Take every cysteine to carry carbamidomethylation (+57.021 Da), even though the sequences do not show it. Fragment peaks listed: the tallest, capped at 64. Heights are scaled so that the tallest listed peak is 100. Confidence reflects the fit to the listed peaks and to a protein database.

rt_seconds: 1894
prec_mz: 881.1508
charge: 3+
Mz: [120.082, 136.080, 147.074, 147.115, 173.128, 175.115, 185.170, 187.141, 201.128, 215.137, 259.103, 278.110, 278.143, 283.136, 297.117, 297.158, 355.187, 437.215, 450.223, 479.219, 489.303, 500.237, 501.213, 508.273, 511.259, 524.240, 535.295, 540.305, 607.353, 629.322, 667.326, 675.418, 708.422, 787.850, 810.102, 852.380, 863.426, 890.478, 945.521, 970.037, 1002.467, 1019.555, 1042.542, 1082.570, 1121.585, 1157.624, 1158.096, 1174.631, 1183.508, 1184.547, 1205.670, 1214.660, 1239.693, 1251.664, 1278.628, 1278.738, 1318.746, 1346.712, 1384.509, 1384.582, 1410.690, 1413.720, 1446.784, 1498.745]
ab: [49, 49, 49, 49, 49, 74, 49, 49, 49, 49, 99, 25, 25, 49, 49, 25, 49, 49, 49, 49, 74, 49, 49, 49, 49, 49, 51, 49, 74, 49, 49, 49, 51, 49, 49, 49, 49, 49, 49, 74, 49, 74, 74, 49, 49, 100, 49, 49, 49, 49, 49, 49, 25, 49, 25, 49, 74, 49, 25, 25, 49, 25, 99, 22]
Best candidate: TLIGVQHLIKEDQFMNVVSTLQK
Certainty: 0.90
Also possible: -
PTMs: none
Theoretical neutral mass: 2640.4309 Da
Precursor error: -0.1 ppm
Bonds covered: 6 of 22
Observed mass: 2640.431 Da
Order not fixed by the main ion series: T1-L2, G4-L8, I9-F14, M15-S19, T20-Q22
Explained peaks: {"1157.62": "y20++", "489.30": "y4", "1019.56": "y9", "120.08": "immonium F", "147.12": "y1", "187.14": "a2", "215.14": "b2", "890.48": "y15++"}

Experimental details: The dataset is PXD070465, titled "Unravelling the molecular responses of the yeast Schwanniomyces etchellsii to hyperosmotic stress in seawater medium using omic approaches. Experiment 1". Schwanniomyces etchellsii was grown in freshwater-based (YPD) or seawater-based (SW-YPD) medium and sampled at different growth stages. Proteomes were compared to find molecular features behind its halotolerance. Proteolysis: trypsin. Spectra from TripleTOF 6600+.